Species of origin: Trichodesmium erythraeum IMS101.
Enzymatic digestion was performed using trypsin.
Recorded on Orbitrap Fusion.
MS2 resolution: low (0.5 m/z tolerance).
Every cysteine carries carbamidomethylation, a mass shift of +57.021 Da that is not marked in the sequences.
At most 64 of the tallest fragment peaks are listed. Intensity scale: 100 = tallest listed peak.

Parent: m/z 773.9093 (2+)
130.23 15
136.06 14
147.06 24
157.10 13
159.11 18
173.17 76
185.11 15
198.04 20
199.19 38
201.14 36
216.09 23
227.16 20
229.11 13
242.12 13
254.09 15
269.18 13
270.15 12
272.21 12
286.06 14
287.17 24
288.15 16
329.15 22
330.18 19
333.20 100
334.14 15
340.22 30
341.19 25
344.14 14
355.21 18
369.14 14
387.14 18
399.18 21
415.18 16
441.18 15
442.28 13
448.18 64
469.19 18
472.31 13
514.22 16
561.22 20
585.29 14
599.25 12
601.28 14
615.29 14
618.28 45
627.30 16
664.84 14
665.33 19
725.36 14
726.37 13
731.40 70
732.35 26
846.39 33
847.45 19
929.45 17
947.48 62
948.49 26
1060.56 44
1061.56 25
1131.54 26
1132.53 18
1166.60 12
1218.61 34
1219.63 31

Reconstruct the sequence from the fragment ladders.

The uncharged mass of the precursor at m/z 773.9093 (2+) is 1545.804 Da.

y fragments, read from the C-terminus, starting with one water and one proton (19.018):
y1 147.06: +128.04 = K/Q
y2 333.20: +186.14 = W
y3 448.18: +114.98 = D
y4 561.22: +113.04 = L/I
y5 618.28: +57.06 = G
y6 731.40: +113.12 = L/I
y7 846.39: +114.99 = D
y8 947.48: +101.09 = T
y9 1060.56: +113.08 = L/I
y10 1131.54: +70.98 = A
y11 1218.61: +87.07 = S
Remainder from the last y ion to MH+: 328.20 = a gap, left open

b series (read from the N-terminus; start 1.007, a proton):
b2 201.14: +200.13 = possibly A + E, or L/I + S, or T + V
b3 329.15: +128.01 = K/Q
b 929.45: +600.30 = a gap, left open

Reading, N- to C-terminus: <200.13>(K/Q)SALTDLGLDW(K/Q) (unresolved stretches are given as masses). I and L are not distinguished.

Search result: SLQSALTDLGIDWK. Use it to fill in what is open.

SL weighs 200.116, for the gap of 200.13.
Its calculated mass is 1545.804 Da, and the precursor gives 1545.804.

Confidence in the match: 99%
Annotation: 147.06 = y1; 333.20 = y2; 448.18 = y3; 561.22 = y4; 618.28 = y5; 731.40 = y6; 846.39 = y7; 947.48 = y8; 1060.56 = y9; 1131.54 = y10; 1218.61 = y11; 201.14 = b2; 329.15 = b3; 929.45 = b9; 601.28 = y5-NH3; 399.18 = b4-NH3; 469.19 = b5-H2O; 173.17 = a2; 159.11 = immonium W; 732.35 = y6 13C; 847.45 = y7 13C; 948.49 = y8 13C; 1061.56 = y9 13C; 1132.53 = y10 13C; 1219.63 = y11 13C